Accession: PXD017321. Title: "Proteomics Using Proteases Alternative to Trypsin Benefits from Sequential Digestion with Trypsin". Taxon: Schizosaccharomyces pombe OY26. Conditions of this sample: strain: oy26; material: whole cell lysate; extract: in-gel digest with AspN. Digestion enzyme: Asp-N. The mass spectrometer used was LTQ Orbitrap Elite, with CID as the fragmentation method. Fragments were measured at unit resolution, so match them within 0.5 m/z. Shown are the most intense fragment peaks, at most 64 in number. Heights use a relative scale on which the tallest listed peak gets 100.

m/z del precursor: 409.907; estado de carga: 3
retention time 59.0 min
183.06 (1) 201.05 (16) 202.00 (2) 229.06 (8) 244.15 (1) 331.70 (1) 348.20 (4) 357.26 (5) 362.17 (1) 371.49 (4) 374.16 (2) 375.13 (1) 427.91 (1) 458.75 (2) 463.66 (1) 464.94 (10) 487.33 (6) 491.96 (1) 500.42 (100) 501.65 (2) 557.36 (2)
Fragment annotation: 201.05 -> a2, 357.26 -> y3-NH3, 464.94 -> y8++, 487.33 -> y4, 500.42 -> y9++
Plausible peptides:
#1 DLAERGVIQKV, probability 99%
PTMs: none; Chemical formula: C53H94N16O17; Cleavages seen: 3 of 10; Neutral mass: 1226.699 Da